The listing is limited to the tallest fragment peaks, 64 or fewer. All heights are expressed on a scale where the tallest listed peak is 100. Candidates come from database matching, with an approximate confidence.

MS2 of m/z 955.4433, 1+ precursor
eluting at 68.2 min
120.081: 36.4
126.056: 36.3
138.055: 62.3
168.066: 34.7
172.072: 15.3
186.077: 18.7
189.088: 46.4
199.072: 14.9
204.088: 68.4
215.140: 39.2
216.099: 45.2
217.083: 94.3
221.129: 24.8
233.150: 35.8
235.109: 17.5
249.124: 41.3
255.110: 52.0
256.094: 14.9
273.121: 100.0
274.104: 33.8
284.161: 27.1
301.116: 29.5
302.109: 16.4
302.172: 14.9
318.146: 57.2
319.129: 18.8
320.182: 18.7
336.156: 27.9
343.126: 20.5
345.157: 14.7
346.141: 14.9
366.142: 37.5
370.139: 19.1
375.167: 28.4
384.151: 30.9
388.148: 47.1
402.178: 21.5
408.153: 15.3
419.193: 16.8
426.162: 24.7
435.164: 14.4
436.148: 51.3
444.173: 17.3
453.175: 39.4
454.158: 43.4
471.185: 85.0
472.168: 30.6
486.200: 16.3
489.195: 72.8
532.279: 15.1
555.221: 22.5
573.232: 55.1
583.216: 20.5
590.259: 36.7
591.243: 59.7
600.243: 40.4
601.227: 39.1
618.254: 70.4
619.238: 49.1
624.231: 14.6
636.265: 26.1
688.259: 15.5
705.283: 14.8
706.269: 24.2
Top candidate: SEGNTFSTL (prob. 0.99)
PTMs: none | Molecular formula: C40H62N10O17 | Mass error: +6.9 ppm | Explained intensity: 46% | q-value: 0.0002 | Organism: Homo sapiens
Fragment annotation:
120.081: 36.4 (imm F)
126.056: 36.3 (unknown)
138.055: 62.3 (unknown)
168.066: 34.7 (unknown)
172.072: 15.3 (unknown)
186.077: 18.7 (unknown)
189.088: 46.4 (a2)
199.072: 14.9 (unknown)
204.088: 68.4 (unknown)
215.140: 39.2 (y2-H2O)
216.099: 45.2 (unknown)
217.083: 94.3 (b2)
221.129: 24.8 (unknown)
233.150: 35.8 (y2)
235.109: 17.5 (unknown)
249.124: 41.3 (unknown)
255.110: 52.0 (int(GNT-H2O))
256.094: 14.9 (unknown)
273.121: 100.0 (int(GNT))
274.104: 33.8 (b3)
284.161: 27.1 (unknown)
301.116: 29.5 (int(EGN))
302.109: 16.4 (unknown)
302.172: 14.9 (y3-H2O)
318.146: 57.2 (int(TFS-H2O))
319.129: 18.8 (unknown)
320.182: 18.7 (y3)
336.156: 27.9 (int(TFS))
343.126: 20.5 (unknown)
345.157: 14.7 (unknown)
346.141: 14.9 (unknown)
366.142: 37.5 (unknown)
370.139: 19.1 (b4-H2O)
375.167: 28.4 (unknown)
384.151: 30.9 (unknown)
388.148: 47.1 (b4)
402.178: 21.5 (unknown)
408.153: 15.3 (unknown)
419.193: 16.8 (unknown)
426.162: 24.7 (unknown)
435.164: 14.4 (unknown)
436.148: 51.3 (unknown)
444.173: 17.3 (unknown)
453.175: 39.4 (unknown)
454.158: 43.4 (unknown)
471.185: 85.0 (b5-H2O)
472.168: 30.6 (b5-NH3)
486.200: 16.3 (unknown)
489.195: 72.8 (b5)
532.279: 15.1 (unknown)
555.221: 22.5 (unknown)
573.232: 55.1 (unknown)
583.216: 20.5 (unknown)
590.259: 36.7 (unknown)
591.243: 59.7 (unknown)
600.243: 40.4 (unknown)
601.227: 39.1 (unknown)
618.254: 70.4 (b6-H2O)
619.238: 49.1 (b6-NH3)
624.231: 14.6 (unknown)
636.265: 26.1 (b6)
688.259: 15.5 (unknown)
705.283: 14.8 (b7-H2O)
706.269: 24.2 (b7-NH3)

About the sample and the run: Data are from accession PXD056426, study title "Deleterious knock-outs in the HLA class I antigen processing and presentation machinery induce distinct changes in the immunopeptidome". Biological source: Homo sapiens. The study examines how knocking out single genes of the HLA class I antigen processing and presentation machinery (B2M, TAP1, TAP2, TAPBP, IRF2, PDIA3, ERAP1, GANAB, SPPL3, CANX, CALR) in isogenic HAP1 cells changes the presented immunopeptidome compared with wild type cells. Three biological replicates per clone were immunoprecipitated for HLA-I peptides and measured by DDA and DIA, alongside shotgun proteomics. The sample: strain: HAP1; material: cultured cells; extract: HLA class I immunopeptides (W6/32 immunoprecipitation). No protease was added before measurement. Peptides were fragmented with HCD and the spectra were recorded on Q Exactive HF.